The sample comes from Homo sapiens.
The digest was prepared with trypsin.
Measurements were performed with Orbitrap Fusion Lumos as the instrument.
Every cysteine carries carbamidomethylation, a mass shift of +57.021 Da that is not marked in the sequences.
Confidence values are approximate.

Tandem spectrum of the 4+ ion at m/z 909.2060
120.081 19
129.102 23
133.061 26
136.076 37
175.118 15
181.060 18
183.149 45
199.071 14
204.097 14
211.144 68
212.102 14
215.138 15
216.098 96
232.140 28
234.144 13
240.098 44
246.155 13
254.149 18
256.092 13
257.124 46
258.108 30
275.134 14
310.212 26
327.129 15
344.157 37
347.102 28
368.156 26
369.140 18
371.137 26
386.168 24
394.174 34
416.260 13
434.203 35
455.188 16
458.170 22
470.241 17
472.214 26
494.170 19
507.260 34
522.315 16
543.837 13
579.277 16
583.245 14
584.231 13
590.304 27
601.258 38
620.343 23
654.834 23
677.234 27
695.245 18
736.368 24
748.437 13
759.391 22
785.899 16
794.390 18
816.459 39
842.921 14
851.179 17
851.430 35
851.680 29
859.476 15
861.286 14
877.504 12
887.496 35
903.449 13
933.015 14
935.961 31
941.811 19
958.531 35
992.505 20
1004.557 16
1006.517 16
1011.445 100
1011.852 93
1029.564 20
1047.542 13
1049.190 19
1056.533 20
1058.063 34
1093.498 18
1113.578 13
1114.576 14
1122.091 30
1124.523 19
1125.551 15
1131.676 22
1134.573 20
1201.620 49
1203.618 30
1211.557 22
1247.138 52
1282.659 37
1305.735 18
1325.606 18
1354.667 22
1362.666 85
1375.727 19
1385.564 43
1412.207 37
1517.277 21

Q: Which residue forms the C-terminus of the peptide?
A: That is lysine (K).

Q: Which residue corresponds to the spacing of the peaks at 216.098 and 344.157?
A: It works out to 128.059, which fits glutamine (Q) (residue mass 128.059).

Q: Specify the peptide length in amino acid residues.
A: The peptide is 30 residues long.

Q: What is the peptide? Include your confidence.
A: SQQQEPLVCASYQSYFKTIEELQQKILCSK
Posterior probability: 99%

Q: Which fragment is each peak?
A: {"120.081": "immonium F", "129.102": "y1-H2O", "136.076": "immonium Y", "199.071": "b2-NH3", "216.098": "b2", "234.144": "y2", "310.212": "PLV internal", "327.129": "b3-NH3", "344.157": "b3", "368.156": "QQE-H2O internal", "386.168": "QQE internal", "394.174": "y3", "455.188": "b4-NH3", "470.241": "PLVC internal", "472.214": "b4", "507.260": "y4", "583.245": "b5-H2O", "584.231": "b5-NH3", "601.258": "b5", "620.343": "y5", "748.437": "y6", "859.476": "y14^2", "933.015": "y15^2", "941.811": "y23^3", "1004.557": "y8", "1011.852": "y25^3", "1058.063": "y17^2", "1113.578": "y18-NH3^2", "1122.091": "y18^2", "1203.618": "y19^2", "1247.138": "y20^2", "1282.659": "y21^2", "1362.666": "y22^2", "1375.727": "y11", "1412.207": "y23^2", "1517.277": "y25^2"}